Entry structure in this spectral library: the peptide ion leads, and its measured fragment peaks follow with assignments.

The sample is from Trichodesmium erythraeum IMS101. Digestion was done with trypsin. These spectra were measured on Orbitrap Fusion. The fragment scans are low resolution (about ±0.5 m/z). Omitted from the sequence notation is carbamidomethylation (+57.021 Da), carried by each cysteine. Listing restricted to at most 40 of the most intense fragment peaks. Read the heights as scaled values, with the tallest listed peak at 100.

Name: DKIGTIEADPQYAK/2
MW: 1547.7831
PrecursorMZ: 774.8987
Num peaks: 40
226.1 52 b2-H2O
244.2 19 b2
267.0 18
339.2 24 b3-H2O
357.2 26 b3
389.2 19
530.1 20
591.3 22
598.3 18
606.3 100 y5
607.3 24 y5 M+1
610.2 18 b6-H2O
630.2 22
648.9 25
666.3 57 b12++
674.8 32
676.5 33
680.6 20
683.4 58
686.5 49
691.2 48
701.4 29
711.9 68
715.3 17
740.3 23 b7-NH3
743.4 24
751.8 29
757.3 49 b7
758.9 53
762.7 40
765.8 17 prec-H2O++
767.6 36
779.1 33
824.3 46
827.4 21
869.9 23
921.3 33 y8
933.8 22
1051.4 22
1192.6 32 y11
Estimated confidence: almost certain, 99%

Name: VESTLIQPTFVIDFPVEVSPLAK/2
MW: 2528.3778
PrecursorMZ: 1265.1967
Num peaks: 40
229.1 42 b2
284.2 53
326.2 38
328.2 37
342.2 29
346.2 33
381.2 26
399.2 44 b4-H2O
403.2 27
413.1 67
417.2 27 b4
425.3 31
428.2 88 y4
429.2 53
431.2 28
445.2 56
457.2 33
494.2 43
502.3 36 a5
512.2 76 b5-H2O
513.2 33 b5-H2O M+1
515.3 88 y5
516.3 25 y5 M+1
526.2 30
530.3 60 b5
544.3 27
556.2 36
558.3 27
614.4 34 y6
673.3 32
743.4 35 y7
939.5 100 y9
940.5 48 y9 M+1
1086.6 82 y10
1087.6 51 y10 M+1
1201.6 36 y11
1314.7 43 y12
1315.7 26 y12 M+1
1758.9 39 y16
1759.8 40 y16 M+1
Estimated confidence: almost certain, 99%

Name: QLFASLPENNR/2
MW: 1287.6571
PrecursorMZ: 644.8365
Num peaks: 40
136.1 16
157.1 20 y1-H2O
175.1 17 y1
185.1 25
196.2 16
197.1 20
200.1 11
214.2 35 a2
224.1 26 b2-H2O
228.2 11
242.2 13 b2
272.2 13 y2-NH3
299.2 26
300.2 13
328.2 11
344.2 12
357.1 14
371.1 12 b3-H2O
372.1 14 b3-NH3
386.3 20 y3-NH3
389.3 11 b3
403.2 11 y3
443.2 12 b4-NH3
612.3 16 y5-NH3
614.3 26
615.3 11
627.4 11
629.3 100 y5
630.3 23 y5 M+1
731.4 11
742.4 19 y6
743.4 13
829.4 52 y7
830.4 19 y7 M+1
877.4 58
878.5 26
900.4 45 y8
901.5 20 y8 M+1
1047.5 62 y9
1048.5 40 y9 M+1
Estimated confidence: almost certain, 99%

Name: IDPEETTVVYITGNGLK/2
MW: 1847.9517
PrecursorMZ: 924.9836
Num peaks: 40
199.1 34
201.2 19 a2
227.0 53
228.1 16
317.2 17 y3
342.1 31
356.1 64
413.2 19 y4-H2O
425.2 16
431.2 20 y4
439.1 22
440.2 16
443.1 17
457.2 29
471.2 32 y5-NH3
488.3 23 y5
489.2 17
522.2 18
540.2 24
541.2 17
546.2 16
572.3 22 y6-NH3
589.2 86 y6
590.3 22 y6 M+1
639.3 18
702.4 53 y7
703.5 19 y7 M+1
801.9 24 y15-H2O++
865.4 100 y8
866.4 44 y8 M+1
964.5 74 y9
965.4 58 y9 M+1
1063.6 39 y10
1064.7 35
1164.6 33 y11
1165.7 19 y11 M+1
1166.6 21
1265.6 21 y12
1266.7 29
1395.6 17
Estimated confidence: almost certain, 99%

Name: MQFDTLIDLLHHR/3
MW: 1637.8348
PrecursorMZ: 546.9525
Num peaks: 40
149.1 20
172.1 17
175.2 32 y1
187.2 16
200.1 13
217.1 41
231.1 11
243.0 17 b2-NH3
260.1 17 b2
263.1 17
312.1 25 y2
313.2 12
346.1 13
364.1 28
365.2 11
431.2 16 y3-H2O
432.2 14
449.2 56 y3
450.2 15 y3 M+1
457.2 19
459.2 12
529.3 12
562.3 37 y4
563.3 12 y4 M+1
588.2 18
662.4 14
675.4 46 y5
676.3 14 y5 M+1
690.8 14 y11++
697.3 13
705.3 12
773.4 10 y6-NH3
790.4 100 y6
791.4 50 y6 M+1
903.5 63 y7
904.5 30 y7 M+1
1016.6 13 y8
1081.5 13
1117.6 13 y9
1232.7 13 y10
Estimated confidence: almost certain, 99%